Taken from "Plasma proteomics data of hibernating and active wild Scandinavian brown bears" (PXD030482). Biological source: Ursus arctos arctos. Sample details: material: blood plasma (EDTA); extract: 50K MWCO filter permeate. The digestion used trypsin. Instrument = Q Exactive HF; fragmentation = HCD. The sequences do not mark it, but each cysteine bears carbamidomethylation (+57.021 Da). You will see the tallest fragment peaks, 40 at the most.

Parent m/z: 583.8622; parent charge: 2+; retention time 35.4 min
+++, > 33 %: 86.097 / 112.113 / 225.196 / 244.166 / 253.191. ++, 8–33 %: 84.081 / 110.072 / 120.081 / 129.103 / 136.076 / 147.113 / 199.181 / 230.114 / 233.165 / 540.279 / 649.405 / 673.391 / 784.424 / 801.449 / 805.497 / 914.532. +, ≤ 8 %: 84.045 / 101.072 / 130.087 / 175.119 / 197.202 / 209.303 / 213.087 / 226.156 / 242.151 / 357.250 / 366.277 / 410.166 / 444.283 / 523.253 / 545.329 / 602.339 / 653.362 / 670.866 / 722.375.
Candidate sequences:
#1 [Delta:H(2)C(2)]-LLLQQTSLPK: 85%
#2 something else: 15%
Calculated mass: 1165.7071 Da
Precursor error: +2.4 ppm
Share of listed intensity explained: 76%
Neutral mass: 1165.710 Da
Fragment assignments:
ion	m/z
imm(Q-NH3)	84.045
imm(K-NH3)	84.081
imm(L/I)	86.097
imm(Q)	101.072
a1	112.113
y1-H2O	129.103
y1-NH3	130.087
y1	147.113
a2	225.196
y2-H2O	226.156
int(QT)	230.114
int(LQ)	242.151
y2	244.166
b2	253.191
y3	357.250
b3	366.277
y4	444.283
y5	545.329
y6	673.391
y7-NH3	784.424
y7	801.449
y8	914.532